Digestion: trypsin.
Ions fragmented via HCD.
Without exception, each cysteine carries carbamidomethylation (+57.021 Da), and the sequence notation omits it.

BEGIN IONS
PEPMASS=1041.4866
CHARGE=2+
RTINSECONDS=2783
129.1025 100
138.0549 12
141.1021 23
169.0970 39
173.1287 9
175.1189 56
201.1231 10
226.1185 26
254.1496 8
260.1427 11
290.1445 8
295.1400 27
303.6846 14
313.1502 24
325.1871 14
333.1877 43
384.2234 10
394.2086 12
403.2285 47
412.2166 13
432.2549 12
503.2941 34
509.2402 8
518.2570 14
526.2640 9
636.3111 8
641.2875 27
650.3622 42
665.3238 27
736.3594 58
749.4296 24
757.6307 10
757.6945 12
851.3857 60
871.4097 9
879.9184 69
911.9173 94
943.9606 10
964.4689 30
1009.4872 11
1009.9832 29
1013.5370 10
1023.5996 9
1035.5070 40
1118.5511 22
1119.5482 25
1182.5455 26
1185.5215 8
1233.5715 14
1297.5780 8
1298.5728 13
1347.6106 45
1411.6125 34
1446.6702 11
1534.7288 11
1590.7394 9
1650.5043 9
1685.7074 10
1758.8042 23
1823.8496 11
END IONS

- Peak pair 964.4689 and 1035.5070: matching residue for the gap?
  Peak-to-peak difference 71.0381; matches alanine (A), residue mass 71.0371.

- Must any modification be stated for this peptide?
  Yes. On the peptide: oxidation on M10.

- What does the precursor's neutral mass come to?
  2080.959 Da, the result of (m/z minus 1.00728) times 2.

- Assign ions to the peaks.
  175.1189 y1; 226.1185 internal-PAG; 260.1427 b2; 290.1445 y2; 313.1502 internal-PAGS; 403.2285 y3; 412.2166 internal-PAGSV; 518.2570 y4; 526.2640 internal-PAGSVN; 665.3238 y5; 736.3594 y6; 851.3857 y7; 879.9184 y17-64^2; 911.9173 y17^2; 964.4689 y8; 1009.4872 prec-64^2; 1035.5070 y9; 1118.5511 y10-64; 1119.5482 y10-64 iso1; 1182.5455 y10; 1233.5715 y11-64; 1297.5780 y11; 1298.5728 y11 iso1; 1347.6106 y12-64; 1411.6125 y12; 1590.7394 y15-64

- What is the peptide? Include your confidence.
  MKPAGSVNDM(+15.99)ALDAFDLDR
Reliability: 98%
Alternative assignments: none

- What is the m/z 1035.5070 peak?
  What appears at m/z 1035.5070 is y9, namely the last 9 residues (ALDAFDLDR), charge 1+.

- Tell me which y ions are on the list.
  y1, y2, y3, y4, y5, y6, y7, y8, y9, y10, y11, y12 and y17.

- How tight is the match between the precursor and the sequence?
  The deviation from the calculated m/z of 1041.4852 is +1.4 ppm.